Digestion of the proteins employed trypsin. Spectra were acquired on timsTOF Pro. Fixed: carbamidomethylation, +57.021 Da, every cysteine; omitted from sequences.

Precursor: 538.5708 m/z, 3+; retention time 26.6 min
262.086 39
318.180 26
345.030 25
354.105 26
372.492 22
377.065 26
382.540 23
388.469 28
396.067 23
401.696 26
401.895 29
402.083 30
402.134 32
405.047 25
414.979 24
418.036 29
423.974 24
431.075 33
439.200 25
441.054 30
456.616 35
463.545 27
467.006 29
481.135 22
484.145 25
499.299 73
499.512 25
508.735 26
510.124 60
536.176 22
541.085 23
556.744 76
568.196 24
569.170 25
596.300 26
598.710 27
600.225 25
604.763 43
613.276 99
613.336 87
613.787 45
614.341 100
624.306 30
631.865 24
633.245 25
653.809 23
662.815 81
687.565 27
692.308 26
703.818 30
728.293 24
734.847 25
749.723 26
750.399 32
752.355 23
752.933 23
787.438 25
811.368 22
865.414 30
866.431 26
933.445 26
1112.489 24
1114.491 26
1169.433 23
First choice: CEVLSCDHNGGLPR - 90%
Modified residues: only the fixed ones | Precursor mass error: -11.2 ppm | Matched intensity: 30% | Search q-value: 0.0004 | Termini: one end was not made by the enzyme | Residues the ladder does not order: C1-E2, S5-C6, G10-R14
Fragment ions: 262.086 [a2], 499.299 [y5], 556.744 [y10^2], 596.300 [y6-17], 604.763 [y11-17^2], 613.276 [y11^2], 613.336 [y6], 653.809 [y12-18^2], 662.815 [y12^2], 750.399 [y7], 865.414 [y8], 1112.489 [y10]